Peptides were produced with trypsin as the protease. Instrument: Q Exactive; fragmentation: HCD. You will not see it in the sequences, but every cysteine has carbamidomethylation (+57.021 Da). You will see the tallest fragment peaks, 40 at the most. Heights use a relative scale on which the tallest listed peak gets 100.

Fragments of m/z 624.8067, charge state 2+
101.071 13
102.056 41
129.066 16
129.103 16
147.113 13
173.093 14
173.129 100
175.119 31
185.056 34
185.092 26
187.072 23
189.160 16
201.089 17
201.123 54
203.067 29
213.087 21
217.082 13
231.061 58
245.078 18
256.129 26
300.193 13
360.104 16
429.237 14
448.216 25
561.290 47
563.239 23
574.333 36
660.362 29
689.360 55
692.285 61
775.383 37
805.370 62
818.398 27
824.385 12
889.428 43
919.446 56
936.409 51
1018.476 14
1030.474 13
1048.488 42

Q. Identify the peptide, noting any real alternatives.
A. SLETEN[Deamidated]SALQR (confidence 98%)

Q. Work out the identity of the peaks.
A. 101.071 immonium Q; 102.056 immonium E; 173.129 a2; 175.119 y1; 201.123 b2; 574.333 y5; 689.360 y6; 818.398 y7; 919.446 y8; 1030.474 y9-H2O; 1048.488 y9

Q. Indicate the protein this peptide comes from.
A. Lamin-B1 (LMNB1, P14731, Gallus gallus), residues 51 to 61.

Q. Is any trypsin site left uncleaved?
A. No, none.